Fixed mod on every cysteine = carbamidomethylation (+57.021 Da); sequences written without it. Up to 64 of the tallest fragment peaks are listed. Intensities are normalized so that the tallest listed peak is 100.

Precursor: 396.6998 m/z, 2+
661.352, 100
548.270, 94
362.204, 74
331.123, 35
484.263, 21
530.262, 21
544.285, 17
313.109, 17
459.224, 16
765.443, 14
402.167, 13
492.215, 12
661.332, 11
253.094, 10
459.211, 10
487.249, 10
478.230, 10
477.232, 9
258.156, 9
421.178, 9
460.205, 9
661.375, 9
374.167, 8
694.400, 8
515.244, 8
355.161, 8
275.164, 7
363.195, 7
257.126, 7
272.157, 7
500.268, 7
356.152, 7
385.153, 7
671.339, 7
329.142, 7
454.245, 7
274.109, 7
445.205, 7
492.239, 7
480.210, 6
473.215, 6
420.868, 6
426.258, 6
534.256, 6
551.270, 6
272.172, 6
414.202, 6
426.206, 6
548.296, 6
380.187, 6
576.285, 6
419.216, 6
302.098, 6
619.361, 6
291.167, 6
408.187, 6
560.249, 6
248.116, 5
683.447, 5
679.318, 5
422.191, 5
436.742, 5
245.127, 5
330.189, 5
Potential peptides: {"MLADSGAK": "near certain"}
Mass error: +0.4 ppm; Intensity explained: 45%; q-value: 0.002; From protein: 3-hydroxyisobutyryl-CoA hydrolase (CCNA_01414, A0A0H3C7V7); Protein positions: 71-78; Observed mass: 791.385 Da; Order taken from the database: S5-K8
Assignments: 331.123 = ADSG internal, 362.204 = y(4), 459.224 = y(5)-H2O, 460.205 = y(5)-NH3, 477.232 = y(5), 530.262 = y(6)-H2O, 548.270 = y(6), 661.352 = y(7)

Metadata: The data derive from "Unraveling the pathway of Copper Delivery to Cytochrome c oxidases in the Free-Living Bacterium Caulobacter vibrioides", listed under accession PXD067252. Derived from Caulobacter vibrioides NA1000. Sample details: strain: NA1000; material: whole cells. Cleavage enzyme: trypsin. MS/MS acquired on timsTOF Pro.